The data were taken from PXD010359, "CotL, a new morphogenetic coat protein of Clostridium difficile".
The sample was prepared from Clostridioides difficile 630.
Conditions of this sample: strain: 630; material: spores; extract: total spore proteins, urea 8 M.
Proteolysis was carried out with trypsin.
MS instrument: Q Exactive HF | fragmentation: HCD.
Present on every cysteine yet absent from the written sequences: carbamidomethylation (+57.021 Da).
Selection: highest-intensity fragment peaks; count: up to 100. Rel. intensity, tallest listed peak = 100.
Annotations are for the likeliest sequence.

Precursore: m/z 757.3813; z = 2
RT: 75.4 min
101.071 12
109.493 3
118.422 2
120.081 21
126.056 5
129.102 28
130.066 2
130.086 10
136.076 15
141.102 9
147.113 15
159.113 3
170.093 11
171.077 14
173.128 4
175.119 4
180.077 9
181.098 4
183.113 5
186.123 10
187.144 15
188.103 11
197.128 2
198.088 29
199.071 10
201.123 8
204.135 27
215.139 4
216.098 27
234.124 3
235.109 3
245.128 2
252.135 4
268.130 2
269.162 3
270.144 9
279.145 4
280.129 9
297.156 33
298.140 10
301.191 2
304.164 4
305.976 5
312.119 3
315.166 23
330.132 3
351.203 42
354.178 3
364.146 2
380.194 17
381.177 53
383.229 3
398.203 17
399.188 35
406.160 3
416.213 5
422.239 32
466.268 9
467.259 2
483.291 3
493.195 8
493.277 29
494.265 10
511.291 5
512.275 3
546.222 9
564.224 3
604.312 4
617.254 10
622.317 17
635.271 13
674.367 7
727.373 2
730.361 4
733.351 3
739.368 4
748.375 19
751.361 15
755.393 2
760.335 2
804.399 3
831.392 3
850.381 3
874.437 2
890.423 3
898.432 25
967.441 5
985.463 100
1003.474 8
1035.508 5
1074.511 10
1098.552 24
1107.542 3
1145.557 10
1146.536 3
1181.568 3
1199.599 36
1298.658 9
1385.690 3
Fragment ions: 147.11 is y1 | 204.14 is y2 | 351.20 is y3 | 422.24 is y4 | 493.28 is y5 | 622.32 is y6 | 751.36 is y7 | 898.43 is y8 | 985.46 is y9 | 1098.55 is y10 | 1199.60 is y11 | 1298.66 is y12 | 1385.69 is y13 | 216.10 is b2 | 315.17 is b3 | 416.21 is b4 | 129.10 is y1-H2O | 130.09 is y1-NH3 | 186.12 is y2-H2O | 604.31 is y6-H2O | 733.35 is y7-H2O | 198.09 is b2-H2O | 199.07 is b2-NH3 | 297.16 is b3-H2O | 298.14 is b3-NH3 | 398.20 is b4-H2O | 399.19 is b4-NH3 | 511.29 is b5-H2O | 512.28 is b5-NH3 | 874.44 is b8-H2O | 1003.47 is b9-H2O | 1074.51 is b10-H2O | 1145.56 is b11-H2O | 1146.54 is b11-NH3 | 101.07 is a1 | 188.10 is a2 | 748.38 is precursor-H2O(2+) | 173.13 is VT-CO internal | 183.11 is VT-H2O internal | 187.14 is TI-CO internal | 197.13 is TI-H2O internal | 201.12 is VT internal | 215.14 is TI internal | 235.11 is SF internal | 312.12 is EEA-H2O internal | 330.13 is EEA internal | 406.16 is FEE internal | 493.20 is SFEE internal | 120.08 is imm(F)
Plausible peptides:
1) QSVTISFEEAAFGK, probability 0.99
Modified residues: none | Chemical formula: C68H104N16O23 | Mass error: +1.3 ppm | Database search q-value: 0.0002